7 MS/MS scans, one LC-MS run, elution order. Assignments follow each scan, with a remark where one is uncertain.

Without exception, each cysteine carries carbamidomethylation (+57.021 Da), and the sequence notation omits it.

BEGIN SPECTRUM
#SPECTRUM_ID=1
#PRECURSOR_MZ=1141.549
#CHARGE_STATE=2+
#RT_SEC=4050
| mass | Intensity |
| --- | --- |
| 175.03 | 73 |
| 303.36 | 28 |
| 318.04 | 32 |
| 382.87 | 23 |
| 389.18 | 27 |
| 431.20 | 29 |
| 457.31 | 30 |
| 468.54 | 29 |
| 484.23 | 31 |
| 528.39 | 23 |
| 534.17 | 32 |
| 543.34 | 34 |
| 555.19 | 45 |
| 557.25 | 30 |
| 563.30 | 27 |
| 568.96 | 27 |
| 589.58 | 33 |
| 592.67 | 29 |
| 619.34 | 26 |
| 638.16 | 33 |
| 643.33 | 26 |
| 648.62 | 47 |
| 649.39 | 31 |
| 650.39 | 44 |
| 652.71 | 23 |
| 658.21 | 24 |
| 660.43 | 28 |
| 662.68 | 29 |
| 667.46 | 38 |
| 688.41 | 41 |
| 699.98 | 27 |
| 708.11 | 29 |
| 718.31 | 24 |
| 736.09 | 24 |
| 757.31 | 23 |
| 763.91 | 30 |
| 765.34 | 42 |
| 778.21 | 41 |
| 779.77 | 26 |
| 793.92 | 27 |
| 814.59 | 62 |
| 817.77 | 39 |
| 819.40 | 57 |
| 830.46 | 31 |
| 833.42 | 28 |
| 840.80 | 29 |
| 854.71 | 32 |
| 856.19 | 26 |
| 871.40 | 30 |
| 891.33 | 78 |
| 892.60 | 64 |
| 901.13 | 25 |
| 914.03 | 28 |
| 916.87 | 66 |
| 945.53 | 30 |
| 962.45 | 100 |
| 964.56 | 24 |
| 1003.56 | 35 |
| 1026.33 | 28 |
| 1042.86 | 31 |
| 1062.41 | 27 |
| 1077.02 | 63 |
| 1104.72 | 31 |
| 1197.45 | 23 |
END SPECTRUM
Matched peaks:
175.03: y1 +R
303.36: y2 +Q
431.20: y3 +Q
891.33: y9
962.45: y10 +A
778.21: b7
484.23: b5-18
Possible sequences:
1) LATTDYLDGAAQVAGGGASMQQR with an M+1 precursor - fairly confident
Bonds covered: 6 of 22
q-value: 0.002
Residues whose order the peaks leave open: L1-L7, D8-V13, G15-M20

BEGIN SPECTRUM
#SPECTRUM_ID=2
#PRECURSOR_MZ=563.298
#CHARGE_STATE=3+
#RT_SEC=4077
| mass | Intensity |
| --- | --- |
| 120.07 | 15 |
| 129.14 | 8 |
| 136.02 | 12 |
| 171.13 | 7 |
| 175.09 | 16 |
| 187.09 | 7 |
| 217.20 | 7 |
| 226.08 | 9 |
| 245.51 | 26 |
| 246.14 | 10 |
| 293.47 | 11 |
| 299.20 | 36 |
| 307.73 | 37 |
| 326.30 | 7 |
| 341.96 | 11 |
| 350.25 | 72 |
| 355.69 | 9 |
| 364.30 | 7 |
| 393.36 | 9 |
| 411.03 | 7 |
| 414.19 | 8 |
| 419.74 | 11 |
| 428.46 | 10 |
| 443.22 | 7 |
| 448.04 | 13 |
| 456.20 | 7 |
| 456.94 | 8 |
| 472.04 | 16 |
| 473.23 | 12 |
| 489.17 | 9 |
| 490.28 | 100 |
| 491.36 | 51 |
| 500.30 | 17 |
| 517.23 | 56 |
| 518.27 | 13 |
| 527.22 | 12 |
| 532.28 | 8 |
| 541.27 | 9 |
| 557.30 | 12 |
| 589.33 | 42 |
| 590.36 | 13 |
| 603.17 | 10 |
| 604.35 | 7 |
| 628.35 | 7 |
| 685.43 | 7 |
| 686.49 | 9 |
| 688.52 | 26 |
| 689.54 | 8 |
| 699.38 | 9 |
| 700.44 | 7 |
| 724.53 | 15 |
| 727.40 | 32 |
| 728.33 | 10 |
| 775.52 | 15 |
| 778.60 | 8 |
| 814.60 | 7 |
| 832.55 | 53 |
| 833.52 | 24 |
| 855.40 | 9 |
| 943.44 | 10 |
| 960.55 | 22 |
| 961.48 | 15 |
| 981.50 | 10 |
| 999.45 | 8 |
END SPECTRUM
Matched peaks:
175.09: y1 +R
246.14: y2 +A
393.36: y3 +F
490.28: y4 +P
589.33: y5 +V
688.52: y6 +V
775.52: y7 +S
832.55: y8 +G
960.55: y9 +Q
778.60: y14^2
517.23: b4
307.73: b5^2 +P
727.40: b6 +L
364.30: b6^2
855.40: b7 +Q
428.46: b7^2
456.94: b8^2 +G
999.45: b9 +S
981.50: b9-18
699.38: a6
500.30: b9^2 or b4-17
557.30: prec-18^3
120.07: immonium F
518.27: b4 M+1
590.36: y5 M+1
689.54: y6 M+1
728.33: b6 M+1
833.52: y8 M+1
961.48: y9 M+1
Possible sequences:
1) MDRNPLQGSVVPFAR with an M+1 precursor - confident
Bonds covered: 12 of 14
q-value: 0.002
Residues whose order the peaks leave open: D2-N4

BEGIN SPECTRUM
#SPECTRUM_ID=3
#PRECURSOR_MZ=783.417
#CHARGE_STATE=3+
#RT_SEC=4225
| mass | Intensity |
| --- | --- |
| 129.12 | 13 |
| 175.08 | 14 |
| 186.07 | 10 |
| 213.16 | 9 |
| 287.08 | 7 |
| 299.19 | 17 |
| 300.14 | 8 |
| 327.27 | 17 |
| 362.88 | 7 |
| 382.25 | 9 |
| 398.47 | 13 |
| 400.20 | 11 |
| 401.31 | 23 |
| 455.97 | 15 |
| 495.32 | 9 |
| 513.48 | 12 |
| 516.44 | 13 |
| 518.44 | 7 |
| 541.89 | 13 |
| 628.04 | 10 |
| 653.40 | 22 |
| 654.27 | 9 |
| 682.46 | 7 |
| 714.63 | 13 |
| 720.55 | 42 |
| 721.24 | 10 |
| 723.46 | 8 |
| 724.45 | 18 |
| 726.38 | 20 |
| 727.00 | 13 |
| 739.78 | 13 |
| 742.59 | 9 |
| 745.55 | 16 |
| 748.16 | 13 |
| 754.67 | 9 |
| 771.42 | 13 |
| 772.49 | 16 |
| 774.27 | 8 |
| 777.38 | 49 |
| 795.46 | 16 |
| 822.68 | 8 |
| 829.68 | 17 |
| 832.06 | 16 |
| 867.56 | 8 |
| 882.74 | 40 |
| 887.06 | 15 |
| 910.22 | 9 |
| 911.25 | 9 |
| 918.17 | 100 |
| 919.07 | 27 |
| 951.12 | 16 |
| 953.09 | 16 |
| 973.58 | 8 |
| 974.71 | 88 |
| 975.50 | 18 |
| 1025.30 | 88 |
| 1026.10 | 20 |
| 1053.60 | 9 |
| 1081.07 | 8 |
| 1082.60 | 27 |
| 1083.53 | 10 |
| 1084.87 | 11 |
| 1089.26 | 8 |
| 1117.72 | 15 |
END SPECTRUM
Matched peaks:
175.08: y1 +R
401.31: y3 +LL
516.44: y4 +D
653.40: y5 +H
327.27: y5^2
724.45: y6 +A
362.88: y6^2
795.46: y7 +A
398.47: y7^2
455.97: y8^2 +D
1082.60: y10 +GD
541.89: y10^2
832.06: y15^2
882.74: y16^2 +T
918.17: y17^2 +A
974.71: y18^2 +L
1025.30: y19^2 +T
1089.26: y20^2 +Q
1117.72: y21^2 +G
299.19: b3 +LGQ
400.20: b4 +T
1053.60: b10
382.25: b4-18
495.32: b5-18
518.44: b10-18^2
513.48: y9^2 or b5
654.27: y5 M+1
1083.53: y10 M+1
Possible sequences:
1) LGQTLATRPDLVGDDAAHDLLR with an M+1 precursor - confident
Bonds covered: 16 of 21
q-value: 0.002
Residues whose order the peaks leave open: R8-D10, L11-V12, G13-D14

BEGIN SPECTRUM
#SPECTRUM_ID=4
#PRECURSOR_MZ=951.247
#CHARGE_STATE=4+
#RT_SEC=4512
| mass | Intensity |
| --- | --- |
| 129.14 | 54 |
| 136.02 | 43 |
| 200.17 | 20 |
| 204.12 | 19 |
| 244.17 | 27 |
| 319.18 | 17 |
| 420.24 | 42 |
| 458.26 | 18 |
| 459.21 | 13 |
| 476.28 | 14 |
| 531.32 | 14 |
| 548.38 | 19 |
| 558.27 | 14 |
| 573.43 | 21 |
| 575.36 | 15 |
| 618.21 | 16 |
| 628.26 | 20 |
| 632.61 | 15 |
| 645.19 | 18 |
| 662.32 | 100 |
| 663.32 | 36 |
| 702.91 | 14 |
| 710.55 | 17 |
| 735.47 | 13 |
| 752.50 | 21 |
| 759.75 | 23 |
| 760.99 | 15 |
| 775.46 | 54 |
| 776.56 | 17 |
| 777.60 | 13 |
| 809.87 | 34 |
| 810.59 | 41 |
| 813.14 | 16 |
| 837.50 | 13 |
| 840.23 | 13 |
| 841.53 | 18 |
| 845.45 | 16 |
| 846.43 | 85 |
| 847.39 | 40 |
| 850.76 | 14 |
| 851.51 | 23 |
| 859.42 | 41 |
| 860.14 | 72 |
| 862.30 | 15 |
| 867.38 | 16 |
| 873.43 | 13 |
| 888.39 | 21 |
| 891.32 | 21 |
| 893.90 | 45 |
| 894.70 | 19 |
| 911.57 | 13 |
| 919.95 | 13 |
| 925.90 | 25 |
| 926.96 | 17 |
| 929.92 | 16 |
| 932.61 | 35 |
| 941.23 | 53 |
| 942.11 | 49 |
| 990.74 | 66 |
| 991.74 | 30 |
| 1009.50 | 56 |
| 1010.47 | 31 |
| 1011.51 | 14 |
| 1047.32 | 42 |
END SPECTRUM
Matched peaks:
204.12: y2 +GK
319.18: y3 +D
420.24: y4 +T
548.38: y5 +Q
662.32: y6 +N
775.46: y7 +I
846.43: y8 +A
1009.50: y9 +Y
911.57: y16^2
200.17: b2 +AK
476.28: b10^2
575.36: b12^2 +PT
809.87: b17^2
859.42: b18^2 +V
941.23: b19^2 +Y
990.74: b20^2 +V
1047.32: b21^2 +L
893.90: b26^3
129.14: y1-18
136.02: immonium Y
663.32: y6 M+1
776.56: y7 M+1
847.39: y8 M+1
1010.47: y9 M+1
Possible sequences:
1) AKPSGPLRGSPTIANGNVYVLTQDNQLYAINQTDGK with an M+1 precursor - fairly confident
Bonds covered: 17 of 35
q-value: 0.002
Residues whose order the peaks leave open: A1-K2, P3-S10, P11-T12, I13-N17, T22-Q26, G35-K36

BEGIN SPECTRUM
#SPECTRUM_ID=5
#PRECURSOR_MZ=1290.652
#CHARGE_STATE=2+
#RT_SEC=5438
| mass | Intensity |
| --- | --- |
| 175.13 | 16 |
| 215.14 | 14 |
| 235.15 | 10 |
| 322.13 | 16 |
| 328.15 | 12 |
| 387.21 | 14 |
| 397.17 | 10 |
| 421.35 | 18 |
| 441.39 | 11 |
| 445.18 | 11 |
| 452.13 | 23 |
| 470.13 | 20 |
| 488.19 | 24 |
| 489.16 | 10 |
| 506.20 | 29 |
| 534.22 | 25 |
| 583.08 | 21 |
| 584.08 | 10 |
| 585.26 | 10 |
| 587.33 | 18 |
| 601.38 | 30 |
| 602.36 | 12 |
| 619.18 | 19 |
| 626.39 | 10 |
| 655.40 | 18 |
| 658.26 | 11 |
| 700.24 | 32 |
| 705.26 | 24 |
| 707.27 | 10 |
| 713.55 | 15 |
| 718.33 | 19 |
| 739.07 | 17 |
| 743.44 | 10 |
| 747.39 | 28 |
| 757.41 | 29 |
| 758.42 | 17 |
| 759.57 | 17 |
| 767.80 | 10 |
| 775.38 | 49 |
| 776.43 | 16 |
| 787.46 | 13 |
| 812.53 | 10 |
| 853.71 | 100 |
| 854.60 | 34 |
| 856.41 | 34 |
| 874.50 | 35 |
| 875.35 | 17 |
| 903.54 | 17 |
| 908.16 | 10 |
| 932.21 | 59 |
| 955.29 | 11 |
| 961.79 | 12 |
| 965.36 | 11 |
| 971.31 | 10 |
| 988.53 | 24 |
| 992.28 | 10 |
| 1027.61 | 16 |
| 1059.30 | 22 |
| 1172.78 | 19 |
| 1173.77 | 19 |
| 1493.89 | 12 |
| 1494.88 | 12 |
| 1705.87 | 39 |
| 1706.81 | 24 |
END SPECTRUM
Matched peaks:
175.13: y1 +R
322.13: y2 +F
421.35: y3 +V
534.22: y4 +L
705.26: y6 +GN
988.53: y9 +PSV
1172.78: y11 +PS
655.40: y12^2 +H
1493.89: y14 +SP
1705.87: y16 +PD
853.71: y16^2
506.20: b5
619.18: b6 +L
718.33: b7 +V
775.38: b8 +G
874.50: b9 +V
971.31: b10 +P
387.21: b4-18
488.19: b5-18
601.38: b6-18
700.24: b7-18
757.41: b8-18
856.41: b9-18
747.39: a8 or y14^2
489.16: b5-18 M+1
602.36: b6-18 M+1
758.42: b8-18 M+1
776.43: b8 M+1
875.35: b9 M+1
1494.88: y14 M+1
1706.81: y16 M+1
Possible sequences:
1) DGTMTLVGVPDSPHPSPSVGNLVFR with an M+1 precursor - confident
Bonds covered: 15 of 24
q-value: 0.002
Residues whose order the peaks leave open: D1-T5, S12-P13, P15-S16, P17-V19, G20-N21

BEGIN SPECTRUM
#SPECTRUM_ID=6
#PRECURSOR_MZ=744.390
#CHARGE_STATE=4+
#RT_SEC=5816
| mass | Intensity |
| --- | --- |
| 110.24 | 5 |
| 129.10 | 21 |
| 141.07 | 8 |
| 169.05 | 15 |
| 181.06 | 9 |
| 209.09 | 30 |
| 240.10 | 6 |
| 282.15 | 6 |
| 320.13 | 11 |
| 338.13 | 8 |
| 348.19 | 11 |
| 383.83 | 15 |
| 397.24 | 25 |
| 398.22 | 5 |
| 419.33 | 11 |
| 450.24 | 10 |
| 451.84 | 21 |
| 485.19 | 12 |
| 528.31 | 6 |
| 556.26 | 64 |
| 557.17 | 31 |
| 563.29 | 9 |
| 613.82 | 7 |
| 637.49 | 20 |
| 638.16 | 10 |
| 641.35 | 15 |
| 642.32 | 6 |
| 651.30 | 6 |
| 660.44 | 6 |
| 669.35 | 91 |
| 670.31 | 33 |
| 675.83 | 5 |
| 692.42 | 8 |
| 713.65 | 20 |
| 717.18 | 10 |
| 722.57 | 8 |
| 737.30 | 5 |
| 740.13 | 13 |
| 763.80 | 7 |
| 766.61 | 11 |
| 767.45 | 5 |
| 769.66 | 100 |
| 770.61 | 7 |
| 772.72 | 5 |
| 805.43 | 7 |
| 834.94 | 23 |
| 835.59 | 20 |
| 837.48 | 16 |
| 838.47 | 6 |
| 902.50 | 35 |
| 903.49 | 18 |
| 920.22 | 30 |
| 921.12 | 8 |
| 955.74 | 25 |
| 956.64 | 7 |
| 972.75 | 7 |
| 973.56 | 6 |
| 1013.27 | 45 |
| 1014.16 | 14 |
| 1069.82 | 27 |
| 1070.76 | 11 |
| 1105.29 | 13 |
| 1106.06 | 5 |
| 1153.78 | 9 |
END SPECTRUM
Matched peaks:
563.29: y5
282.15: y5^2
692.42: y6 +E
805.43: y7 +L
902.50: y8 +P
451.84: y8^2
660.44: y11^2 +CEK
766.61: y13^2 +VL
834.94: y14^2 +H
920.22: y16^2 +GI
955.74: y17^2 +A
637.49: y17^3
1013.27: y18^2 +D
1069.82: y19^2 +L
1105.29: y20^2 +A
1153.78: y21^2 +P
769.66: y21^3
209.09: b2 +HA
338.13: b3 +E
485.19: b4 +F
556.26: b5 +A
669.35: b6 +I
383.83: b7^2 +P
837.48: b8 +A
419.33: b8^2
722.57: b14^2
129.10: y1-18
320.13: b3-18
651.30: b6-18
181.06: a2
528.31: a5
641.35: a6
713.65: y19^3 or b14-18^2
740.13: prec-18^4
557.17: b5 M+1
670.31: b6 M+1
838.47: b8 M+1
903.49: y8 M+1
Possible sequences:
1) HAEFAIPALDAGIHVLCEKPLEVSSE(+14.02)K - tentative
2) HAEFAIPALDAGIHVLCEKPLE(+14.02)VSSEK - doubtful

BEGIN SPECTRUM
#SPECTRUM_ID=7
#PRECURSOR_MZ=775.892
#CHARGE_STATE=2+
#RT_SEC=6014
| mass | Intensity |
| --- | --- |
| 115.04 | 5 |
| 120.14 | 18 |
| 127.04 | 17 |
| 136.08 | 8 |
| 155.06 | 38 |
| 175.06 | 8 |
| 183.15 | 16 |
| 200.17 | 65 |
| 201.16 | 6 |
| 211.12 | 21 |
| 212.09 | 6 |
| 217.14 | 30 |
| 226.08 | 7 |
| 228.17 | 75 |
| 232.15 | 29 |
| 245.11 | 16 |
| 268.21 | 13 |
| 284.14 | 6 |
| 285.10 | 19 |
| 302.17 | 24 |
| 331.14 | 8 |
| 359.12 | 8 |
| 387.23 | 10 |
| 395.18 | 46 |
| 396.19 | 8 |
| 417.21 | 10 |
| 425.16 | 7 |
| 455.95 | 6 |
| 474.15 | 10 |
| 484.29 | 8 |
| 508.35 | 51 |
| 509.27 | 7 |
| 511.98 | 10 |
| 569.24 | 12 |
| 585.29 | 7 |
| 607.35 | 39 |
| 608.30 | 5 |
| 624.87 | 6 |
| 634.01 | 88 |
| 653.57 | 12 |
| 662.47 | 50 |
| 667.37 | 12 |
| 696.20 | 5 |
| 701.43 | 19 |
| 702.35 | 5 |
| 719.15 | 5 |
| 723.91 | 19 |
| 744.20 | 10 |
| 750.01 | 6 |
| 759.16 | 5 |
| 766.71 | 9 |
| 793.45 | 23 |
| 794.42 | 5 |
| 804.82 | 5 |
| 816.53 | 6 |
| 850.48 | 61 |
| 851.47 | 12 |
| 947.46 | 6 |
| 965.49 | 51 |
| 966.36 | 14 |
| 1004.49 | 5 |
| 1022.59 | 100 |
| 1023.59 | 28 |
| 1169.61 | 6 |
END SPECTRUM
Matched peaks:
175.06: y1 +R
232.15: y2 +G
395.18: y3 +Y
508.35: y4 +L
607.35: y5 +V
793.45: y6 +W
850.48: y7 +G
965.49: y8 +N(+0.98)
1022.59: y9 +G
511.98: y9^2
1169.61: y10 +F
585.29: y10^2
634.01: y11^2 +P
662.47: y12^2 +G
228.17: b2 +NL
285.10: b3 +G
701.43: b7
947.46: y8-18
1004.49: y9-18
211.12: b2-17
268.21: b3-17
569.24: b6-17
200.17: a2
766.71: prec-18^2
120.14: immonium F
136.08: immonium Y
396.19: y3 M+1
509.27: y4 M+1
608.30: y5 M+1
702.35: b7 M+1
794.42: y6 M+1
851.47: y7 M+1
966.36: y8 M+1
1023.59: y9 M+1
Possible sequences:
1) NLGPFGN(+0.98)GWVLYGR - confident
Bonds covered: 12 of 13
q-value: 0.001
Residues whose order the peaks leave open: N1-L2

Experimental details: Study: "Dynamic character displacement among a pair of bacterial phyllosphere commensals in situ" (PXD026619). Organisms in this study: Rhizobium sp. Leaf68 and Sphingomonas sp. Leaf257. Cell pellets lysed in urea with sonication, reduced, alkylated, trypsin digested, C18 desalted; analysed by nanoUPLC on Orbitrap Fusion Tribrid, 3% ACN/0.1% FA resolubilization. Digested with trypsin. MS2 spectra: HCD, acquired on Orbitrap Fusion. MS2 resolution: low (0.5 m/z tolerance).